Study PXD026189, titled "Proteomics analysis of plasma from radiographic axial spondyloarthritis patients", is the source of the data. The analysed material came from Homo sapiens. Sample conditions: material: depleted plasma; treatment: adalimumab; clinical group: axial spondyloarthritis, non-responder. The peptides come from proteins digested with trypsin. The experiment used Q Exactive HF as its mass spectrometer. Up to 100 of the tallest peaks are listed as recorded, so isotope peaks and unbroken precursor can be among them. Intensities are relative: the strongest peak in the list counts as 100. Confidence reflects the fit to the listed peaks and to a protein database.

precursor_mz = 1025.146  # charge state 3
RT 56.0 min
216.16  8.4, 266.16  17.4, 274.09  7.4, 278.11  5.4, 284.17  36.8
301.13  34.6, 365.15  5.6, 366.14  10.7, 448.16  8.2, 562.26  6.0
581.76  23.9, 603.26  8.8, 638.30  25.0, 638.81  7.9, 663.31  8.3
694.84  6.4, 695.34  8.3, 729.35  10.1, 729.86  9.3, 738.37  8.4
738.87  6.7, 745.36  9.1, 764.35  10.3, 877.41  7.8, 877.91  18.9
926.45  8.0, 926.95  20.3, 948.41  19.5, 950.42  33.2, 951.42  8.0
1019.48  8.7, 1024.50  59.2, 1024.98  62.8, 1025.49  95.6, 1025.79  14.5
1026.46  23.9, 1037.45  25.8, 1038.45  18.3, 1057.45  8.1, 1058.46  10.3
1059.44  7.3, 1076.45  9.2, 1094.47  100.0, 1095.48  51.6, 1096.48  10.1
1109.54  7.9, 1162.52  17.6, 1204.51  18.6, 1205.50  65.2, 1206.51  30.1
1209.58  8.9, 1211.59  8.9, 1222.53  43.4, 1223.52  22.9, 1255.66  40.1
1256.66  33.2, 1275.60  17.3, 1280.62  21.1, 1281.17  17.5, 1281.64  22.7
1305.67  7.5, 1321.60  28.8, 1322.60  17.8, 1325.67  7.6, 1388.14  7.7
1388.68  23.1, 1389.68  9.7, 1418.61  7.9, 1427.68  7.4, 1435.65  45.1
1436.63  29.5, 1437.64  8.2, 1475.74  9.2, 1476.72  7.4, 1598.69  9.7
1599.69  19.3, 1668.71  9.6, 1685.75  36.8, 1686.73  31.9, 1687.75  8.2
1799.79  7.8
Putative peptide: YHM[+15.9949]KADSVVDLLSYNVQGSGETTYDHK, probability 0.99
Modified residues: oxidation on M3 | Elemental formula: C133H201N35O47S | Monoisotopic mass: 3072.4135 Da | Matched intensity: 57% | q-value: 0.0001 | Species: Homo sapiens | Order taken from the database: Y1-H2, K4-V8, V9-D10, G20-E21, Y24-D25, H26-K27
Peak labels:
266.16  y2-H2O
278.11  int YN
284.17  y2
301.13  b2
448.16  b3
562.26  y4
581.76  b10++
603.26  y11-NH3++
638.30  b11++
638.81  b11++ 13C
663.31  y5
694.84  b12++
695.34  b12++ 13C
729.35  b13-H2O++
729.86  b13-H2O++ 13C
738.37  b13++
738.87  b13++ 13C
764.35  y6
926.45  b16++
948.41  b8
950.42  y8
951.42  y8 13C
1019.48  precursor-NH3+++
1037.45  y9
1038.45  y9 13C
1076.45  y10-H2O
1094.47  y10
1095.48  y10 13C
1096.48  y10 13C2
1162.52  b10
1204.51  y11-H2O
1205.50  y11-NH3
1206.51  y11-NH3 13C
1222.53  y11
1275.60  b11
1321.60  y12
1322.60  y12 13C
1388.68  b12
1389.68  b12 13C
1418.61  y13-NH3
1435.65  y13
1475.74  b13
1598.69  y14
1668.71  y15-NH3
1685.75  y15